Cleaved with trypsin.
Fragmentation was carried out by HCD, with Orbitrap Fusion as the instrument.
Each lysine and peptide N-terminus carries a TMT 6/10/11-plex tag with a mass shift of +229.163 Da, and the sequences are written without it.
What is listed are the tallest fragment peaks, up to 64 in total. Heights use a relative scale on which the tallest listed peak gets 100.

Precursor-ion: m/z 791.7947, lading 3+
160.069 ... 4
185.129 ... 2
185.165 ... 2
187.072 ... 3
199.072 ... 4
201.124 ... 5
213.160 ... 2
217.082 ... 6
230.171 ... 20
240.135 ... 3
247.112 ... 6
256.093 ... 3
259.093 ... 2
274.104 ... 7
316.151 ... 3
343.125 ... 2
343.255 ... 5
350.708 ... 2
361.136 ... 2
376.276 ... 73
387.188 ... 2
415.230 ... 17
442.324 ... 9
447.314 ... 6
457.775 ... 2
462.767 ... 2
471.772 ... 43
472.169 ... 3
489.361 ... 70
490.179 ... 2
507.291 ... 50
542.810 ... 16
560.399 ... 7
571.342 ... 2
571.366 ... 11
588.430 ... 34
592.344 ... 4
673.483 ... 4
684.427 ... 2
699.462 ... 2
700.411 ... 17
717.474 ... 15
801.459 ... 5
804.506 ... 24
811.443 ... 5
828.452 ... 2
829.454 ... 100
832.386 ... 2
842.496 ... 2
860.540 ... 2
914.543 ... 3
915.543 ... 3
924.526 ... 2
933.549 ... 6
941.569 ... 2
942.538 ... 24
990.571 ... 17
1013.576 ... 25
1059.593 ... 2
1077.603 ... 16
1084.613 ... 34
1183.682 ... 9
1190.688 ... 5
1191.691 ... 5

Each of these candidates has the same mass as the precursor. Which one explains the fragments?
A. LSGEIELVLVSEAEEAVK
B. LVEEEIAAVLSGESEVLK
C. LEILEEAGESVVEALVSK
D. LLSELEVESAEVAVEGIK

The answer is B.

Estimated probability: 0.90
What each peak is:
  829.454 b5
  376.276 y1
  489.361 y2
  1084.613 b8
  588.430 y3
  1013.576 b7
  804.506 y5
  942.538 b6
  230.171 tag ion
  700.411 b4
  990.571 y7
  1077.603 y8
  717.474 y4
  571.366 b3
  442.324 b2
  1183.682 b9
  274.104 SGE internal
  933.549 y6
  217.082 ES internal
  343.255 b1
  801.459 a5
  201.124 LS internal
  1191.691 y9 isotope
  1190.688 y9
  811.443 b5-H2O
  199.072 ES-H2O internal
  256.093 SGE-H2O internal
  187.072 GE internal
  915.543 y6-H2O
  316.151 SEV internal
  914.543 a6
  259.093 EE internal
  387.188 LSGE internal
  185.165 VL-CO internal
  699.462 y4-H2O
  213.160 VL internal
  1059.593 y8-H2O
  924.526 b6-H2O
  185.129 IA internal
  361.136 SGES internal